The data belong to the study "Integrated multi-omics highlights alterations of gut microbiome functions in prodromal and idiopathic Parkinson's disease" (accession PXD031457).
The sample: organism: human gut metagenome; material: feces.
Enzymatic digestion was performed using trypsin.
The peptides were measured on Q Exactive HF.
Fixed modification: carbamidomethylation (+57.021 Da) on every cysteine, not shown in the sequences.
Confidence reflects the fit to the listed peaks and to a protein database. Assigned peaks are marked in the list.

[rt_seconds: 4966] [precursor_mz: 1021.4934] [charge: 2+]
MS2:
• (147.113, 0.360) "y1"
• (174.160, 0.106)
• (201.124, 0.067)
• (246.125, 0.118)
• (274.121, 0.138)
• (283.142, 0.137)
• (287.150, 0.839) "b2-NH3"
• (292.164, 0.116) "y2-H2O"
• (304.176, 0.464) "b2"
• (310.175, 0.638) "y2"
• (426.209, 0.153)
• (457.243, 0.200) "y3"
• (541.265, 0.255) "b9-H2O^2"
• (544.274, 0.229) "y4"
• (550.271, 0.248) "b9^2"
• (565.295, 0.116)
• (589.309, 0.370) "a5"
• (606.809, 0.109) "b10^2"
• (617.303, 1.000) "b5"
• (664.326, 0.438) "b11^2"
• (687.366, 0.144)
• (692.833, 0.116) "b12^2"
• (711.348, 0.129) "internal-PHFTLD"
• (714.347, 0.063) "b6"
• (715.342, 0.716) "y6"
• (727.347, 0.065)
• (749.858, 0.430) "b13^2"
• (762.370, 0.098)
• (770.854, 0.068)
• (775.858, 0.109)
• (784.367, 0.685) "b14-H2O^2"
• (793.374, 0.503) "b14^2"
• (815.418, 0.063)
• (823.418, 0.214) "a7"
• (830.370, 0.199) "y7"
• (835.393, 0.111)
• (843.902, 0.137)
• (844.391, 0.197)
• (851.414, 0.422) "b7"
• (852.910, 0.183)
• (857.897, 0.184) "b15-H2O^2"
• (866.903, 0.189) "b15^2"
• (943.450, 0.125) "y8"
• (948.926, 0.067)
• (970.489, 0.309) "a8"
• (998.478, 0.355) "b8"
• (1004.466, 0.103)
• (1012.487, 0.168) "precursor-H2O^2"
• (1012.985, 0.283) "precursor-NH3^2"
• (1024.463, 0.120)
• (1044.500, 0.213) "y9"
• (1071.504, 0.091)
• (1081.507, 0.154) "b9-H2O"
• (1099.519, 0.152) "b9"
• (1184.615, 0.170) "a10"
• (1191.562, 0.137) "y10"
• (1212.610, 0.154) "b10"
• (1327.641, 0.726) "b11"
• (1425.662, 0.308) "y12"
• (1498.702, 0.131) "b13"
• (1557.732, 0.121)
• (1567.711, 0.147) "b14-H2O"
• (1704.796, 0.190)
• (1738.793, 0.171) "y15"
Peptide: FRPSEPHFTLDGNSFYK
Reliability: confident
PTMs: none; Molecular formula: C95H132N24O27; Monoisotopic mass: 2040.9694 Da; Error: +1.4 ppm; Matched intensity: 83%; Bonds covered: 13 of 16; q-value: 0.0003; Order not fixed by the main ion series: F1-R2, P3-E5